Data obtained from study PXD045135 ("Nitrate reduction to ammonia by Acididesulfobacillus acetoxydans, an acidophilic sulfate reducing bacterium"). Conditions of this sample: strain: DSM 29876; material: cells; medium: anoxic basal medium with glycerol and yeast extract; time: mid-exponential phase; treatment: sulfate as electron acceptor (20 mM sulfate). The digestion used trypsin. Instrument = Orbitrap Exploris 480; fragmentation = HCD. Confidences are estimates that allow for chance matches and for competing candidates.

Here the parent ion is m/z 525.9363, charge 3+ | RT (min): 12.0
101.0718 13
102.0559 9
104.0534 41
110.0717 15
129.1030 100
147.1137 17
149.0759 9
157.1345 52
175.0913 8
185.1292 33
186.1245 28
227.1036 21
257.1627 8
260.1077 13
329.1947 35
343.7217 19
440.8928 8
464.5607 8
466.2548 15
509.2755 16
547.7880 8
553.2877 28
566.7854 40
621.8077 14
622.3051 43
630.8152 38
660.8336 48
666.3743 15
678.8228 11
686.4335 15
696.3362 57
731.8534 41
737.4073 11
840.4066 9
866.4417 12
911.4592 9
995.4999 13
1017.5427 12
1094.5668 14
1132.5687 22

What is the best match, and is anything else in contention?
LAMQDSEDVRGVQK
P(correct): 99%

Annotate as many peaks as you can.
101.0718 is imm Q, 102.0559 is imm E, 104.0534 is imm M, 129.1030 is y1-H2O, 147.1137 is y1, 157.1345 is a2, 185.1292 is b2, 257.1627 is y2-H2O, 260.1077 is int(MQ), 343.7217 is y6++, 464.5607 is y12+++, 509.2755 is y9++, 566.7854 is y10++, 621.8077 is y11-H2O++, 622.3051 is y11-NH3++, 630.8152 is y11++, 686.4335 is y6, 696.3362 is y12++, 731.8534 is y13++, 1017.5427 is y9, 1132.5687 is y10